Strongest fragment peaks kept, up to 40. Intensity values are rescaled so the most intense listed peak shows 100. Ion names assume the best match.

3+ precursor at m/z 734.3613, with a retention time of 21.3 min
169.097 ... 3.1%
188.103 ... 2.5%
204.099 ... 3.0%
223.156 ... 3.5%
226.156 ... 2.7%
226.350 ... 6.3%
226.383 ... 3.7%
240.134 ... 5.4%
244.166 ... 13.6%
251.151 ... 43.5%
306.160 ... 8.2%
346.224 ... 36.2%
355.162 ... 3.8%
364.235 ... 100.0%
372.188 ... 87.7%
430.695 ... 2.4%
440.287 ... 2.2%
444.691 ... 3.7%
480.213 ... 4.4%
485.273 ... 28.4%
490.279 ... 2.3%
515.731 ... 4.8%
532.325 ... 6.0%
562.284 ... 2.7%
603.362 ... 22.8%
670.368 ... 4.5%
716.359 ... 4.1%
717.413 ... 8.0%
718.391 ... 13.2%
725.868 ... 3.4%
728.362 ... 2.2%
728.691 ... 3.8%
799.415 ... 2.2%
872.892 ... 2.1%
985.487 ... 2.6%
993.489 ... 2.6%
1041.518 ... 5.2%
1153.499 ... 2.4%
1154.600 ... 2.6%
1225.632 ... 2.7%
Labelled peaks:
- 244.166: y2
- 440.287: y4
- 799.415: y7
- 1041.518: y9
- 1154.600: y10
- 1225.632: y11
- 993.489: y18^2
- 226.156: y2-H2O
- 444.691: b8-NH3^2
- 480.213: b9-NH3^2
- 515.731: b10-NH3^2
- 872.892: b16-NH3^2
- 188.103: a2
- 728.362: prec-H2O^3
- 728.691: prec-NH3^3
Matches:
1. QSPFHGNHAAINQC[Carbamidomethyl]QAPVPK 90%
Mods: carbamidomethylation on C14
Molecular formula: C95H145N31O28S
Precursor mass error: +1.1 ppm
Matched intensity: 12%
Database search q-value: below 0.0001
Source protein: Protein FAM117B (FAM117B, Q6P1L5)
Neutral mass: 2200.062 Da

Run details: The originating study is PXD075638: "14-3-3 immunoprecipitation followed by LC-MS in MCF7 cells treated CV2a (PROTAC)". Sampled organism(s): Homo sapiens. Conditions of this sample: strain: MCF7; material: cells; extract: pan-14-3-3 immunoprecipitation. Proteolysis: trypsin. Instrument and fragmentation method: Orbitrap Exploris 480, HCD.